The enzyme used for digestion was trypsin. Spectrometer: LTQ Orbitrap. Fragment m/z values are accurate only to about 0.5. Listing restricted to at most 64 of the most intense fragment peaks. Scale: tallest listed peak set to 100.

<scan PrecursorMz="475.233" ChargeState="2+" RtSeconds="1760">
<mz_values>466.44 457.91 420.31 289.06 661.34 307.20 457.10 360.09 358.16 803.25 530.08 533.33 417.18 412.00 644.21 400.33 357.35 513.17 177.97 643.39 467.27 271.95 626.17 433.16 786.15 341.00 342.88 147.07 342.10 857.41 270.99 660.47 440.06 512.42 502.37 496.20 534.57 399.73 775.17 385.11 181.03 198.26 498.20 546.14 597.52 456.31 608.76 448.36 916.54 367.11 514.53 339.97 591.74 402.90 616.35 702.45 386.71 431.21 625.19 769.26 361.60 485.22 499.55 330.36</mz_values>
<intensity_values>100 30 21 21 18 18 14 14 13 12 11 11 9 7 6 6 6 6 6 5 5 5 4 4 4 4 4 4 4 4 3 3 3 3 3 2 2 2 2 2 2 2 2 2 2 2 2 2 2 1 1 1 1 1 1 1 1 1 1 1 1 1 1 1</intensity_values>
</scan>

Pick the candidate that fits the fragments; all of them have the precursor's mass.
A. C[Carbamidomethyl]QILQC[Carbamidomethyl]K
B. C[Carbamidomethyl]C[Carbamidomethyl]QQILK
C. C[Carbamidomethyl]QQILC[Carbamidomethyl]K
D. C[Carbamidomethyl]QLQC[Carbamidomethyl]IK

C

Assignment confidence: 99%
Fragment annotation:
147.07	y1
289.06	b2
307.20	y2
417.18	b3
420.31	y3
466.44	precursor-H2O²⁺
513.17	b4-NH3
533.33	y4
661.34	y5
803.25	b6